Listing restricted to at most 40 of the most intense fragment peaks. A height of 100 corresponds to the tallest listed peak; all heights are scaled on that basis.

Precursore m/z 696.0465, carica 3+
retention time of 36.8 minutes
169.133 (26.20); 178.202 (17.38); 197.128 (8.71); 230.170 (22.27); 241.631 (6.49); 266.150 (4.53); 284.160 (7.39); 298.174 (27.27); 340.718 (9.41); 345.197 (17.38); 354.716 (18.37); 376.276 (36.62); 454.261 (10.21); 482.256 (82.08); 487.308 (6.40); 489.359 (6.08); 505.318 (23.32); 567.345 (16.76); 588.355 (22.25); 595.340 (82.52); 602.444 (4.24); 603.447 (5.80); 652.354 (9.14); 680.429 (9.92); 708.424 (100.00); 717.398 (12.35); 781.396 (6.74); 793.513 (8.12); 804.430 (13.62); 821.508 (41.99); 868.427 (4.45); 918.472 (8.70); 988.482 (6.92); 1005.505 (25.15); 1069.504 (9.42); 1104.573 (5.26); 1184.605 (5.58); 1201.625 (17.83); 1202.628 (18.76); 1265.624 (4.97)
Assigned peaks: 376.276: y1, 505.318: y2, 652.354: y3, 781.396: y4, 868.427: y5, 1069.504: y7, 1265.624: y9, 345.197: b1, 482.256: b2, 241.631: b2++, 595.340: b3, 298.174: b3++, 708.424: b4, 354.716: b4++, 821.508: b5, 487.308: y2-H2O, 588.355: y3-CH4SO, 717.398: y4-CH4SO, 804.430: y5-CH4SO, 918.472: y6-CH4SO, 1005.505: y7-CH4SO, 1104.573: y8-CH4SO, 1201.625: y9-CH4SO, 454.261: a2, 567.345: a3, 680.429: a4, 793.513: a5, 169.133: int(PV-CO), 197.128: int(PV), 266.150: int(PVS-H2O), 284.160: int(PVS), 230.170: tag ion, 1202.628: y9-CH4SO M+1
Best hit: (tmt)-DHLLIPVSNSEM(ox)EK(tmt) (99%)
Mods: a TMT 6/10/11-plex tag on the N-terminus, oxidation on M12 and a TMT 6/10/11-plex tag on K14
Molecular formula: C85[13C]8H154N20[15N]2O29S
Mass error: -0.2 ppm
Protein match: N(G),N(G)-dimethylarginine dimethylaminohydrolase 1 (Ddah1, Q9CWS0)
Location: 254-267
Taxon: Mus musculus
Precursor neutral mass: 2085.118 Da

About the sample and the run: organism=Mus musculus. Sample details: run type: fraction series; material: liver; genotype: Hlcs floxed; time: 24 h fasted; tmt mix: eGFP-injected control and iCre-injected Hlcs liver knockout; fraction: 2. Digested with trypsin. Instrument: Orbitrap Fusion Lumos (fragmentation by HCD).